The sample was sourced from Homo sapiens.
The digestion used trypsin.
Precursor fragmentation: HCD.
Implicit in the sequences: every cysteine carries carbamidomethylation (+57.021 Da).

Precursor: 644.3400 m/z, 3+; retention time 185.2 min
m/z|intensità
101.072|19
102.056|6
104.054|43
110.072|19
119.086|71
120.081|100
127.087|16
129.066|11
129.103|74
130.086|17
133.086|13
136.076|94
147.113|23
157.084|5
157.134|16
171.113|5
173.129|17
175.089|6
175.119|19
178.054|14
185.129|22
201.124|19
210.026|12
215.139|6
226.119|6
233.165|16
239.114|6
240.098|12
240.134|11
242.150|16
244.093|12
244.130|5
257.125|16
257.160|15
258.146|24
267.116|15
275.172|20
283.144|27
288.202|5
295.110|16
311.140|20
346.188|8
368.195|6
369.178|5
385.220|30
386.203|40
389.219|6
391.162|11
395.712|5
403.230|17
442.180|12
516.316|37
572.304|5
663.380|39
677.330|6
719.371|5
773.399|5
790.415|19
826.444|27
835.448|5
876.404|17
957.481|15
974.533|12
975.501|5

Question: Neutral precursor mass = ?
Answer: (m/z − 1.00728) × 3 = 1929.998 Da.

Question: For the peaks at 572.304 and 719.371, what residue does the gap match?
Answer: A residue mass of 147.068, that of phenylalanine (F), matches the observed gap of 147.067.

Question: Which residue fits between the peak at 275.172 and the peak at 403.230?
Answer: Here the gap is 128.058, a match for glutamine (Q) with its residue mass of 128.059.

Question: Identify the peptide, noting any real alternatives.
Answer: LSKDQFALAMYFIQQK (secure, 99%)

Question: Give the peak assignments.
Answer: imm. Q 101.07, imm. M 104.05, imm. F 120.08, y1-H2O 129.10, y1-NH3 130.09, imm. Y 136.08, y1 147.11, internal-AL-CO 157.13, a2 173.13, internal-AL 185.13, b2 201.12, internal-IQ 242.15, internal-DQ 244.09, internal-KD 244.13, internal-QQ 257.13, y2-H2O 257.16, y2-NH3 258.15, internal-MY-CO 267.12, y2 275.17, internal-YF-CO 283.14, internal-MY 295.11, internal-YF 311.14, y3-H2O 385.22, y3-NH3 386.20, internal-FIQ 389.22, internal-DQF 391.16, b7 2+ 395.71, y3 403.23, internal-MYF 442.18, y4 516.32, b5 572.30, y5 663.38, b6 719.37, b7 790.42, y6 826.44, y7 957.48, b9 974.53

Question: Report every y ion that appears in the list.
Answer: y1, y2, y3, y4, y5, y6 and y7.

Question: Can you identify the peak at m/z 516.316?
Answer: The peak at m/z 516.316 is the ion y4, which here means the last 4 residues (IQQK), charge 1+.

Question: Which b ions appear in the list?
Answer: b2, b5, b6, b7 and b9.

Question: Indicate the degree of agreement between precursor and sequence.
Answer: Computed m/z 644.3414, giving -2.1 ppm error.